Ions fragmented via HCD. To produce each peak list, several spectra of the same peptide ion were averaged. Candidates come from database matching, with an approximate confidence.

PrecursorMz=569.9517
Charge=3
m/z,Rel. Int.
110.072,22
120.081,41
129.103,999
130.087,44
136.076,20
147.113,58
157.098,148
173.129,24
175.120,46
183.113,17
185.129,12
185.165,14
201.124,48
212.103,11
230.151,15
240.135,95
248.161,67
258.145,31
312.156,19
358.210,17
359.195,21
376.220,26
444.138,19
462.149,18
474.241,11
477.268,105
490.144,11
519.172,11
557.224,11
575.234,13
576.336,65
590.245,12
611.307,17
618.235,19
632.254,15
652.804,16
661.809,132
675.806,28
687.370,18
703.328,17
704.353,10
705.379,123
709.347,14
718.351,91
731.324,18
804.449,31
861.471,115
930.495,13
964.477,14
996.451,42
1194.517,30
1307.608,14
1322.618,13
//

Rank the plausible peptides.
GVIC[Carbamidomethyl]EKC[Carbamidomethyl]GVEVTQTK
Chance of being right: 99%

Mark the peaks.
147.113 y1 | 248.161 y2 | 376.220 y3 | 477.268 y4 | 576.336 y5 | 705.379 y6 | 804.449 y7 | 861.471 y8 | 157.098 b2 | 130.087 y1-NH3 | 230.151 y2-H2O | 358.210 y3-H2O | 359.195 y3-NH3 | 129.103 a2 | 173.129 internal VT-CO | 183.113 internal VT-H2O | 201.124 internal VT | 240.135 internal EK-H2O | 258.145 internal EK